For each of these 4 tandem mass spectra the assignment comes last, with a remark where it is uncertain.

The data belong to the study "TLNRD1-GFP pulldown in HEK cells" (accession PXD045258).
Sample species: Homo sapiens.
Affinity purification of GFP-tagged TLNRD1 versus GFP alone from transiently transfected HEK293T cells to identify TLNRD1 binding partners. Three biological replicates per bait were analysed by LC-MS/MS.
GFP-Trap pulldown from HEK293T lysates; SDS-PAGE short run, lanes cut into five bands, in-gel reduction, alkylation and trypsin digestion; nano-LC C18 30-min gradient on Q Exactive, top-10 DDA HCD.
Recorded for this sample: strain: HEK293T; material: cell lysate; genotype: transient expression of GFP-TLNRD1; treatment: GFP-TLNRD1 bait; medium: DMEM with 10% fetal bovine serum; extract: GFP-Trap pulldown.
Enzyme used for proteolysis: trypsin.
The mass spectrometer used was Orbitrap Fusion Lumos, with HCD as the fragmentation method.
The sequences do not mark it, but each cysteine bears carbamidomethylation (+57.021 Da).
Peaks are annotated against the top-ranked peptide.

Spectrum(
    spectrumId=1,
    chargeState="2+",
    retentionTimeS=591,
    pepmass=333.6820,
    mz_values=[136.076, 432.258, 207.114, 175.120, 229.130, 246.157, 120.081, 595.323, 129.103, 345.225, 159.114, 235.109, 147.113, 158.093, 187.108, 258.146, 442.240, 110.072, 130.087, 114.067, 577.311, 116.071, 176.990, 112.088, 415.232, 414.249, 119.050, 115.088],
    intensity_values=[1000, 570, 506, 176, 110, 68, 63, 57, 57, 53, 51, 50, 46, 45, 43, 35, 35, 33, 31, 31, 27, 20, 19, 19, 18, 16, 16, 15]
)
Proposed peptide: unknown

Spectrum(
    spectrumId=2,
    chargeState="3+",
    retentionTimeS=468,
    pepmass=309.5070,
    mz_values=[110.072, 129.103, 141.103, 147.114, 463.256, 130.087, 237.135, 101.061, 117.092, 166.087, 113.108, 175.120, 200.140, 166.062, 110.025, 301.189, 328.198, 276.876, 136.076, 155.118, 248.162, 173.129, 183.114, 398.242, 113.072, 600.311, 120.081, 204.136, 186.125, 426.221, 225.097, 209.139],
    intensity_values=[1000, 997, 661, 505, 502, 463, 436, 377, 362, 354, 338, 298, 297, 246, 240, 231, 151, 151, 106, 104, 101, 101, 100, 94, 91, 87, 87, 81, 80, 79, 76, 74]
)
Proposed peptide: no reliable match

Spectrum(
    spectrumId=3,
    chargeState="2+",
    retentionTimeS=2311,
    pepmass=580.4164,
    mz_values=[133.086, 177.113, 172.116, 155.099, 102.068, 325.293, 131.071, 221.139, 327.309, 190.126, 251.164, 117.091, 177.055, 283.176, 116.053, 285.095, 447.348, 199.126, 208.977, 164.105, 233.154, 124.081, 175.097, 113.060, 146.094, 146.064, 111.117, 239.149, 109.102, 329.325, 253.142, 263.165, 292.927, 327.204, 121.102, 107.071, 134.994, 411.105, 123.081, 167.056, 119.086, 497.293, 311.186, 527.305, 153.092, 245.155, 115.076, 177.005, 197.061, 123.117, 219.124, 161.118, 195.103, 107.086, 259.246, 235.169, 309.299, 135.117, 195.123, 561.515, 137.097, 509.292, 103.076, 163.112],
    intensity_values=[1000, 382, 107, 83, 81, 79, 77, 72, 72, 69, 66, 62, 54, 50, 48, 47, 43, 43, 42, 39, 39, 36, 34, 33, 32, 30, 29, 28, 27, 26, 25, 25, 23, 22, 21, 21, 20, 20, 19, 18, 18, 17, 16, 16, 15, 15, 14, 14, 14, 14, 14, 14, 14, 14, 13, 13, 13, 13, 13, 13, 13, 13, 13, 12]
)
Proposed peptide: not identified

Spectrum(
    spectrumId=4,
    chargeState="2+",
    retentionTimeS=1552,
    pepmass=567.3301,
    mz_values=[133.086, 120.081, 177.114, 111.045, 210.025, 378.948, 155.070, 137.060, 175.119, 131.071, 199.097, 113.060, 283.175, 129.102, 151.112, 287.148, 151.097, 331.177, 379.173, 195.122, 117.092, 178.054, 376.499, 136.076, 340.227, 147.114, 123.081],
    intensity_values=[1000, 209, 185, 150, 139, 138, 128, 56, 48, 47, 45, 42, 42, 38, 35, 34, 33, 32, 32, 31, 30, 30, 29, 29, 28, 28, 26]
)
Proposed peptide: not identified